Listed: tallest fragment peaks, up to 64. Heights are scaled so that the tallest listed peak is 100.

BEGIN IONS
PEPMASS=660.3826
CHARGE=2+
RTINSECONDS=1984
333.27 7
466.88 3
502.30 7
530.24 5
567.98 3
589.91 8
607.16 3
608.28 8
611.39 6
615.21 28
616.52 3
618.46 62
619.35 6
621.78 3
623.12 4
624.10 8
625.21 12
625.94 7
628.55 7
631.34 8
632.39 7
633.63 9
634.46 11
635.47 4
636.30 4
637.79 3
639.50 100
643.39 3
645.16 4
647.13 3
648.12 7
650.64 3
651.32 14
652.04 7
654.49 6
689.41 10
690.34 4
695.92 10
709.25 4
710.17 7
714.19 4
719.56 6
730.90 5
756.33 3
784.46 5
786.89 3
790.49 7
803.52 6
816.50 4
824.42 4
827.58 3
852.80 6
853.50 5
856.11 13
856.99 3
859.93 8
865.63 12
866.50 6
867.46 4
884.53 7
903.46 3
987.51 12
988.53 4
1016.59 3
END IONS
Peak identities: y3+ at 333.27; y7+ at 689.41; y8+ at 790.49; y9+ at 903.46; y10+ at 1016.59; b6+ at 631.34; b10+ at 987.51; a5+ at 502.30; p-H2O++ at 651.32; y7+ 13C at 690.34; b10+ 13C at 988.53
First choice: GFVLLTGEVASVK (firm)
Mods: none
Molecular formula: C61H102N14O18
Calculated mass: 1318.7497 Da
Precursor mass error: +0.8 ppm
Backbone bonds with an ion: 5 of 12
From protein: BMC domain-containing protein (B2M23_06205, A0A0U3FCA1)
Location: 136-148
Taxon: Eubacterium limosum
Stretches of unproven order: G1-V3, G7-A10, S11-K13

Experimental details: Sample: Eubacterium limosum. Digest: trypsin. The experiment used Orbitrap Fusion as its mass spectrometer. Fragment tolerance: 0.5 m/z.